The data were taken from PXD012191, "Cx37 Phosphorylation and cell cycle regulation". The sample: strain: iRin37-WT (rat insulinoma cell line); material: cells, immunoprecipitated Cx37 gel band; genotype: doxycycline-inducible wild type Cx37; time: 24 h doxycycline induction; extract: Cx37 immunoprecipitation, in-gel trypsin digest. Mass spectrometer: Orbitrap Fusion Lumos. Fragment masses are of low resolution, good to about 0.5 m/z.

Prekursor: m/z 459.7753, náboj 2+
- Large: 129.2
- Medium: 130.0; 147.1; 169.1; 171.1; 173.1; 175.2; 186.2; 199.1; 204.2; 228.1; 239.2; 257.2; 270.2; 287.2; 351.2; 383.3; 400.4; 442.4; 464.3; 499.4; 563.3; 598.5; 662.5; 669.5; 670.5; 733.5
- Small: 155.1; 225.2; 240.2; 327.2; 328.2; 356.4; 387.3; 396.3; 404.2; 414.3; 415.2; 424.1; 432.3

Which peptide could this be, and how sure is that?
  GKAVVLM[Oxidation]GK [almost certain, 99%]

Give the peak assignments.
y(1)-H2O = 129.2; y(1) = 147.1; b(2)-NH3 = 169.1; b(2) = 186.2; y(2) = 204.2; b(3)-H2O = 239.2; b(3) = 257.2; a(4) = 328.2; y(3) = 351.2; b(4) = 356.4; y(4) = 464.3; y(5) = 563.3; y(6) = 662.5; y(7) = 733.5

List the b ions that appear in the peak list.
b2, b3 and b4.

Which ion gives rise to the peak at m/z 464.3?
m/z 464.3: y(4), the last 4 residues (LMGK), charge 1+.

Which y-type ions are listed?
y1, y2, y3, y4, y5, y6 and y7.

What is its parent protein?
Large ribosomal subunit protein uL10 (Rplp0, P14869), residues 49 to 57.